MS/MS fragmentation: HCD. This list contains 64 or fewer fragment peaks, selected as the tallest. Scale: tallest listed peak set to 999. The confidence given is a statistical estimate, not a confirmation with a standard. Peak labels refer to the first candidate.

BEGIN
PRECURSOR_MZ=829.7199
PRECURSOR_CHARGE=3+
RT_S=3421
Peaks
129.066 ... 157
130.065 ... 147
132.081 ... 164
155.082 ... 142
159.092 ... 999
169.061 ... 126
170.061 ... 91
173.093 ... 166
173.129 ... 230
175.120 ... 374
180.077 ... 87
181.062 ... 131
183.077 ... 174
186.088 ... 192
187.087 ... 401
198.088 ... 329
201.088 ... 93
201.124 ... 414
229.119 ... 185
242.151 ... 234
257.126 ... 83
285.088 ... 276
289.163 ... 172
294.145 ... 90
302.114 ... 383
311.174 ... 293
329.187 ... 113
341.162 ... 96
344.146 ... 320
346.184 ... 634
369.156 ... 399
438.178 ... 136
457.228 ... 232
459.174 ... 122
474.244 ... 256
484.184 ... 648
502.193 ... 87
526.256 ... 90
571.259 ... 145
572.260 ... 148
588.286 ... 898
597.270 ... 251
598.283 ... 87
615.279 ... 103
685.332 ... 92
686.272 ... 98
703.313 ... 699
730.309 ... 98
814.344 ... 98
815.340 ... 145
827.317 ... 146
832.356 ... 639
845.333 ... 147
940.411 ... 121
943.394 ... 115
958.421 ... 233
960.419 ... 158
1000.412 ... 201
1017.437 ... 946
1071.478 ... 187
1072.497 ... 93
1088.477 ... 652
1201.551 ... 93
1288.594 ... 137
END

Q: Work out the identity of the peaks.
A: y1 +R 175.120 | y2 +N 289.163 | y3 +G 346.184 | y4 +Q 474.244 | y5 +N 588.286 | y6 +D 703.313 | y7 +E 832.356 | y8 +Q 960.419 | y9 +G 1017.437 | y10 +A 1088.477 | y11 +L 1201.551 | y12 +S 1288.594 | b2 +EA 201.088 | b4 +WD 502.193 | b5 +L 615.279 | b6 +D 730.309 | b7 +D 845.333 | b8 +I 958.421 | y5-NH3 571.259 | y7-H2O 814.344 | y8-NH3 943.394 | y9-NH3 1000.412 | b2-H2O 183.077 | b3-H2O 369.156 | b4-H2O 484.184 | b5-H2O 597.270 | b7-H2O 827.317 | b8-H2O 940.411 | a2 173.093 | int AG 129.066 | int SL-CO 173.129 | int GQ 186.088 | int SL 201.124 | int DL 229.119 | int LQ 242.151 | int AGQ 257.126 | int WD 302.114 | int DLD 344.146 | int LDDI 457.228 | int DLDD 459.174 | immonium W 159.092

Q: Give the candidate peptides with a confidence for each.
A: EAWDLDDILQSLAGQEDNQGNR (prob. 0.99)

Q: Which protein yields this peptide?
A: Dynein axonemal assembly factor 8 (DNAAF8, Q8IYS4), residues 264 to 285.

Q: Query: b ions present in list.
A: b2, b4, b5, b6, b7 and b8.

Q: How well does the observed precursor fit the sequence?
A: The calculated m/z is 829.7176, so the error is +2.8 ppm.